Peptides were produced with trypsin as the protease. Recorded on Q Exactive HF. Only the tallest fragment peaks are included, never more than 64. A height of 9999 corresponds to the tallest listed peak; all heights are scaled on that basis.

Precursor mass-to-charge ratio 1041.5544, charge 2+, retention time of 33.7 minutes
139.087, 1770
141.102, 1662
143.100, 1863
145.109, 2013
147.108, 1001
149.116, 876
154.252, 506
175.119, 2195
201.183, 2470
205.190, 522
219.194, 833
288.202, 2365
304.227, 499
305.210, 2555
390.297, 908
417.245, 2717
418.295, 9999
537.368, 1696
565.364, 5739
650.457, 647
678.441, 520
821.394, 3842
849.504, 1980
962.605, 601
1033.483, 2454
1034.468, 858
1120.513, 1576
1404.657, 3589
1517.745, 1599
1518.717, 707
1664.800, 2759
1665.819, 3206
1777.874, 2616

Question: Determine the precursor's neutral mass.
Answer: 2081.094 Da, the result of (m/z minus 1.00728) times 2.

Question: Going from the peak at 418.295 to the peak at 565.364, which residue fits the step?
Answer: Gap 147.069: phenylalanine (F), residue mass 147.068.

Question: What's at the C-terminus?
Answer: R (arginine).

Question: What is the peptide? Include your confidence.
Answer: [+304.2054]-IFIGNLSPDTTSDELR (99%)

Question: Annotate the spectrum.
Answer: y1 (175.119), y2 (288.202), intact tag (305.210), a1 (390.297), y3 (417.245), b1 (418.295), a2 (537.368), b2 (565.364), a3 (650.457), b3 (678.441), y7 (821.394), b5 (849.504), b6 (962.605), y9 (1033.483), y10 (1120.513), y13 (1404.657), y14 (1517.745), y15 (1664.800), b14-NH3 (1777.874)